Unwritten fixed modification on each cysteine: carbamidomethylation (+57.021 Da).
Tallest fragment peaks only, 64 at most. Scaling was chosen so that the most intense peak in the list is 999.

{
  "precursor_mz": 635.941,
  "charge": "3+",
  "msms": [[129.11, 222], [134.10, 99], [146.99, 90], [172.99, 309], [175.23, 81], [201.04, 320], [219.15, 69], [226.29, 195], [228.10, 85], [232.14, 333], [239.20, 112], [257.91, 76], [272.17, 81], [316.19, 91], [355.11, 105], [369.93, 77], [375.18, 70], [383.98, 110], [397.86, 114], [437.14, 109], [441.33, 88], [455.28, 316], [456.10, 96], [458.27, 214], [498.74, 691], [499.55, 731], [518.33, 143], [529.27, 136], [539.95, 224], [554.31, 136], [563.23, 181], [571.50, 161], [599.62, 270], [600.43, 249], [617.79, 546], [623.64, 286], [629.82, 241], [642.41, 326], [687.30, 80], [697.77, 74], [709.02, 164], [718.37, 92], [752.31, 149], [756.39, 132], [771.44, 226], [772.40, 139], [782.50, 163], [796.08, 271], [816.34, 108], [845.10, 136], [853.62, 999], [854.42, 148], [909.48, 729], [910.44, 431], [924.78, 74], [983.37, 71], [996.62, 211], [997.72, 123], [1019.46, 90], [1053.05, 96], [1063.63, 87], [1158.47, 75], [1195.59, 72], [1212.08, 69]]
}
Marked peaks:
mz,ion
172.99,a2
175.23,y1
201.04,b2
232.14,y2
316.19,b3
375.18,a4
458.27,y4 or y8^2+
529.27,y5
709.02,y12^2+
752.31,y13^2+
796.08,y14^2+
853.62,y15^2+
Candidate peptides:
  AEDSSESREEEQAPEGR [secure, 99%]
Mods: none
Formula: C73H116N24O36
Cleavages seen: 7 of 16
Source protein: N-acetyl-beta-glucosaminyl-glycoprotein 4-beta-N-acetylgalactosaminyltransferase 1 (B4GALNT4, Q76KP1)
Species: Homo sapiens
Observed mass: 1904.801 Da
Residues whose order the peaks leave open: A1-E2, E6-Q12, A13-E15

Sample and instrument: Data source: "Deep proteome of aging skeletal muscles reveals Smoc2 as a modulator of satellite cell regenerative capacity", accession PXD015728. Organism: Homo sapiens. The study examines age-related changes in the skeletal muscle proteome and the role of the extracellular matrix protein Smoc2 in muscle stem cell function. Proteolysis: trypsin. Spectra were acquired on Orbitrap Fusion Lumos. The fragment scans are low resolution (about ±0.5 m/z).